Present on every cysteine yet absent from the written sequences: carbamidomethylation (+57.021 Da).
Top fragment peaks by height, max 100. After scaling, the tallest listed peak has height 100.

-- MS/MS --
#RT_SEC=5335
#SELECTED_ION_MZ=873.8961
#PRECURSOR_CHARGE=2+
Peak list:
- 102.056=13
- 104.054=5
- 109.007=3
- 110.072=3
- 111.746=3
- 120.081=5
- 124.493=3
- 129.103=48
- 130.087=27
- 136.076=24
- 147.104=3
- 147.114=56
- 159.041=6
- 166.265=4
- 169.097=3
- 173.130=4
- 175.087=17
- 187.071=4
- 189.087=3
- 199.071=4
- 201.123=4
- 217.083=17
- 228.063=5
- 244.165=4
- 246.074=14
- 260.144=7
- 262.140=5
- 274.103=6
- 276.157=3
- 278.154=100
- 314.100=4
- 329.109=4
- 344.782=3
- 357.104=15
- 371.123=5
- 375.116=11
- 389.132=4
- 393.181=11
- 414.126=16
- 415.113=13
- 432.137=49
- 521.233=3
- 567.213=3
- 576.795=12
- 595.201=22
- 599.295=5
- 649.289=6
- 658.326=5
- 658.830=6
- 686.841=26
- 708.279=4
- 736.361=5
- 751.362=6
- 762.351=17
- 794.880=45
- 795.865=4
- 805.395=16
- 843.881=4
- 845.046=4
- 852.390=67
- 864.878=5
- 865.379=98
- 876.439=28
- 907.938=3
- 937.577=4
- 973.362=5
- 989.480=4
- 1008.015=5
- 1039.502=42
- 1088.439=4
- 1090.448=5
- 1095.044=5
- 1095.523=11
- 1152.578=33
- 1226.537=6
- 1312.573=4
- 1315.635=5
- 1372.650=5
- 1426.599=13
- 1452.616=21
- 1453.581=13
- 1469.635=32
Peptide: [Carbamyl]-DSEGYIYARGAQDMK
Assignment confidence: 99%
Formula: C73H111N21O27S
Calculated mass: 1745.7679 Da
Precursor mass error: +5.6 ppm
Explained intensity: 75%
Bonds covered: 13 of 14
From protein: Aminoacylase-1 (ACY1, Q03154)
Organism: Homo sapiens
Identified fragments: 102.056 imm E, 104.054 imm M, 129.103 y1-H2O, 130.087 y1-NH3, 136.076 imm Y, 147.114 y1, 159.041 b1, 187.071 EG internal, 189.087 SE-CO internal, 199.071 SE-H2O internal, 217.083 SE internal, 228.063 b2-H2O, 246.074 b2, 260.144 y2-H2O, 274.103 SEG internal, 278.154 y2, 357.104 b3-H2O, 375.116 b3, 393.181 y3, 414.126 b4-H2O, 432.137 b4, 521.233 y4, 576.795 y10^2+, 595.201 b5, 649.289 y6, 658.326 y11^2+, 658.830 y11^2+ M+1, 686.841 y12^2+, 708.279 b6, 751.362 y13^2+, 794.880 y14^2+, 805.395 y7, 864.878 p-H2O^2+, 865.379 p-NH3^2+, 876.439 y8, 1039.502 y9, 1152.578 y10, 1226.537 b11, 1315.635 y11, 1372.650 y12, 1452.616 b13-NH3, 1469.635 b13

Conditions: Sampled organism(s): Homo sapiens. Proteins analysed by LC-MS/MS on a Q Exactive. Sample details: method: Q Exactive, LC-MS/MS. Peptides were produced with trypsin as the protease. Method used for fragmentation: HCD.